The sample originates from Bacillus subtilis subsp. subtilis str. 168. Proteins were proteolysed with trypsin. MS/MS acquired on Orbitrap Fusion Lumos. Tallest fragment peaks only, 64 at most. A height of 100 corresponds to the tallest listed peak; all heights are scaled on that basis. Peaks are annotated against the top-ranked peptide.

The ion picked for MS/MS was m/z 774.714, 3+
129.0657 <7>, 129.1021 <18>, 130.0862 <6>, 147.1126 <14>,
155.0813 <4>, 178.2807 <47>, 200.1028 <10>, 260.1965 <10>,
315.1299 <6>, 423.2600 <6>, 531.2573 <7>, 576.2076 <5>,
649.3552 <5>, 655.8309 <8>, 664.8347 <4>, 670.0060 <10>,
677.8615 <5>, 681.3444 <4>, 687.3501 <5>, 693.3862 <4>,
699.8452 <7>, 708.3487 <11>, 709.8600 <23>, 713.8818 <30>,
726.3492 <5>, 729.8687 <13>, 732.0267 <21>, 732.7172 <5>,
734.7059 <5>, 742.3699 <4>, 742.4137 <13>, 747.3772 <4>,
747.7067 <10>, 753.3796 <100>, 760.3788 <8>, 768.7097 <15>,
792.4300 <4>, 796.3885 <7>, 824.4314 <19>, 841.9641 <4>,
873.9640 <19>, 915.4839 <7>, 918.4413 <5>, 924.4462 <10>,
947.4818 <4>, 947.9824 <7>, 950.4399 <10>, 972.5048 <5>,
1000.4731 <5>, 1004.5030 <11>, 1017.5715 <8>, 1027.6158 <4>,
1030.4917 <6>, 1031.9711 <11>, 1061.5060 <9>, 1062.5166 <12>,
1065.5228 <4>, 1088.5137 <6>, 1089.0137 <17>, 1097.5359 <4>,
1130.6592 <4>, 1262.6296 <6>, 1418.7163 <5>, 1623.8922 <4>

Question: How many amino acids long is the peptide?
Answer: A total of 20 residues.

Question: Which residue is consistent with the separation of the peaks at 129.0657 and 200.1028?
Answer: That is a gap of 71.0371, so it matches alanine (A) (residue mass 71.0371).

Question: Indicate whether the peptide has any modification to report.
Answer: Yes, the peptide is modified: oxidation on M6 and oxidation on M15.

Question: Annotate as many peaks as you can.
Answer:
b2 129.0657
y1-H2O 129.1021
y1-NH3 130.0862
y1 147.1126
b3 200.1028
y2 260.1965
b4 315.1299
y3 423.2600
y8²⁺ 531.2573
b6 576.2076
y5 649.3552
y11-CH4SO²⁺ 677.8615
b13²⁺ 699.8452
y17³⁺ 708.3487
y11²⁺ 709.8600
y18³⁺ 732.0267
prec-CH4SO³⁺ 753.3796
prec-H2O³⁺ 768.7097
y13-CH4SO²⁺ 792.4300
y6 796.3885
y13²⁺ 824.4314
y14-CH4SO²⁺ 841.9641
y14²⁺ 873.9640
y15-CH4SO²⁺ 915.4839
y7 924.4462
y15²⁺ 947.4818
y15²⁺ M+1 947.9824
b17²⁺ 950.4399
y16-CH4SO²⁺ 972.5048
y16²⁺ 1004.5030
b18²⁺ 1031.9711
y8 1061.5060
y8 M+1 1062.5166
b19²⁺ 1088.5137
y18-NH3²⁺ 1089.0137
y18²⁺ 1097.5359
y11 1418.7163

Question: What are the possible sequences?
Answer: GAADNM(ox)VTKPFLHQM(ox)PEYLK (99%)